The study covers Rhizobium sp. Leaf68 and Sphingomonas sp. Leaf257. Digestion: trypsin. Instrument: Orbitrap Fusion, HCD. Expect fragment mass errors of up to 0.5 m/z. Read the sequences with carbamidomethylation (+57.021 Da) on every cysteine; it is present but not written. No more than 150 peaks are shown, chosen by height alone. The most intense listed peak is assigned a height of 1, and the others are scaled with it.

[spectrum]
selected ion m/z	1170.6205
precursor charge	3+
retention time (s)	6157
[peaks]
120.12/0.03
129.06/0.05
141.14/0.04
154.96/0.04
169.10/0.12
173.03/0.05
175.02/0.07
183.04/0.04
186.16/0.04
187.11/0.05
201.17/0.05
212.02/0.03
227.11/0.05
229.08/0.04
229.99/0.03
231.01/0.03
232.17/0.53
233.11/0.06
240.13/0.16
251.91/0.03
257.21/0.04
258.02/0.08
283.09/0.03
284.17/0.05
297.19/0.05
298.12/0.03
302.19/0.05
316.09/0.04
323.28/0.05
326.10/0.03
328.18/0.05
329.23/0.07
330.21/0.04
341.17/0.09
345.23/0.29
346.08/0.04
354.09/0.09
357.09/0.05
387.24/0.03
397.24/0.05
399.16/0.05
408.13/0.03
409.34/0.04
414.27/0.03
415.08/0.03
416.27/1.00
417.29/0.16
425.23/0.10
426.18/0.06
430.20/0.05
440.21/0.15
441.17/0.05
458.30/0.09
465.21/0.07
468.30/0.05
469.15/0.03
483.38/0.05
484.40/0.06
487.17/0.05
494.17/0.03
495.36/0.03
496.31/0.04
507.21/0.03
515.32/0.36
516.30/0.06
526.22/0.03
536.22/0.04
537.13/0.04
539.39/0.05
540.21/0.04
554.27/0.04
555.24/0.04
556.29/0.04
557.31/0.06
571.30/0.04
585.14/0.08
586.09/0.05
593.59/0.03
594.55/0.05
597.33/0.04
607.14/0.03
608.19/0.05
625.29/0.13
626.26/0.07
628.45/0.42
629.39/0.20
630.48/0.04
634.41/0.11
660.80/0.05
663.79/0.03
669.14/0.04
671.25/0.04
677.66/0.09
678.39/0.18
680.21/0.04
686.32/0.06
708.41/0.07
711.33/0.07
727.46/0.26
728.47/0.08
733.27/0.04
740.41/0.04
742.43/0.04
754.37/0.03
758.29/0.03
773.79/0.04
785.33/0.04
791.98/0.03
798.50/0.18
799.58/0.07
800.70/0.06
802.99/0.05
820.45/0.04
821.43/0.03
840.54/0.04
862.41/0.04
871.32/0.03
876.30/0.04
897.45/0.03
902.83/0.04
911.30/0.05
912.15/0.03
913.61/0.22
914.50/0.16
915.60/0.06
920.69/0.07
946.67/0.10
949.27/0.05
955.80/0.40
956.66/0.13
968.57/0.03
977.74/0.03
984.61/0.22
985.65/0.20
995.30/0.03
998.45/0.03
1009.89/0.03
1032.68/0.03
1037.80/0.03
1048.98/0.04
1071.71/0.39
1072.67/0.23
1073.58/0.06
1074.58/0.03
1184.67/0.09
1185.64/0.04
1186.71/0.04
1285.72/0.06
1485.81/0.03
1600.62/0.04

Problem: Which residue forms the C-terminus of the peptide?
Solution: It is arginine (R).

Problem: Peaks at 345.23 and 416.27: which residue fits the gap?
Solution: The observed gap, 71.04, agrees with the residue mass of alanine (A), 71.04.

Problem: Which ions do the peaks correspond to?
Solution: 232.17: y2, 345.23: y3, 416.27: y4, 515.32: y5, 628.45: y6, 727.46: y7, 798.50: y8, 913.61: y9, 984.61: y10, 1071.71: y11, 1184.67: y12, 1485.81: y15, 955.80: y21++, 201.17: b2, 458.30: b5, 557.31: b6, 686.32: b7, 946.67: y21-H2O++, 240.13: b3-H2O, 440.21: b5-H2O, 634.41: b13-H2O++ or y13-H2O++, 417.29: y4 isotope, 441.17: b5-H2O isotope, 516.30: y5 isotope, 629.39: y6 isotope, 728.47: y7 isotope, 799.58: y8 isotope, 914.50: y9 isotope, 1072.67: y11 isotope, 1185.64: y12 isotope

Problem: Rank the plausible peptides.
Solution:
  VTGVTVEGDRATVSVEPAAGGAAETLSADAVLVAIGR (99%)

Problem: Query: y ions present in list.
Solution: y2, y3, y4, y5, y6, y7, y8, y9, y10, y11, y12, y15 and y21.

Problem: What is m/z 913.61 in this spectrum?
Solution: For m/z 913.61, the assignment is y9: the last 9 residues (DAVLVAIGR), charge 1+.